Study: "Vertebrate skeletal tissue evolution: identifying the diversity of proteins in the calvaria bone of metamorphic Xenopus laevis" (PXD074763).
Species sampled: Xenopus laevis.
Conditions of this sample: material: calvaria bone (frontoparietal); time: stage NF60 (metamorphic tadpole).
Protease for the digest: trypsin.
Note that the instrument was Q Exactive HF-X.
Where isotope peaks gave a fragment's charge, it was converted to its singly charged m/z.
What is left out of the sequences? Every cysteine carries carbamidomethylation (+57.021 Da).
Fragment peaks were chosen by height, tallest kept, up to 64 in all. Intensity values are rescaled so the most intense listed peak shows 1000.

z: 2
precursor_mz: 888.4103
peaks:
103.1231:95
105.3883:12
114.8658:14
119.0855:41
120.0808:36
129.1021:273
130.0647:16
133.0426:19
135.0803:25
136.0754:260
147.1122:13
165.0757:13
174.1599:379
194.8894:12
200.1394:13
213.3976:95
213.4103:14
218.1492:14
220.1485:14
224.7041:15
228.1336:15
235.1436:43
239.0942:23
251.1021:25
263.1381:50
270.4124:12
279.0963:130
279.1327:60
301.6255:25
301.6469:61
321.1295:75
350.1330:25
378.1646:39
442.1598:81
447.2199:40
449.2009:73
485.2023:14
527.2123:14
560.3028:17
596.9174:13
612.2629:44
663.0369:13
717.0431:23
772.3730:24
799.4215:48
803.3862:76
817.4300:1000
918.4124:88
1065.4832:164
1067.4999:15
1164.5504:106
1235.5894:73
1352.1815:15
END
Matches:
1. YDYVAVFN[Deamidated]GGEINDAK	99%
Monoisotopic mass: 1774.8050 Da
Mass error: +0.6 ppm
Share of listed intensity explained: 40%
Observed mass: 1774.806 Da
Stretches of unproven order: Y1-D2, G9-E11, N13-D14
Fragment annotation: 147.1122 -> y1+; 218.1492 -> y2+; 447.2199 -> y4+; 560.3028 -> y5+; 803.3862 -> y8+; 918.4124 -> y9+; 1065.4832 -> y10+; 1164.5504 -> y11+; 1235.5894 -> y12+; 279.0963 -> b2+; 442.1598 -> b3+; 612.2629 -> b5+; 129.1021 -> y1-H2O+; 200.1394 -> y2-H2O+; 251.1021 -> a2+; 378.1646 -> int DYV; 449.2009 -> int DYVA; 120.0808 -> immonium F; 136.0754 -> immonium Y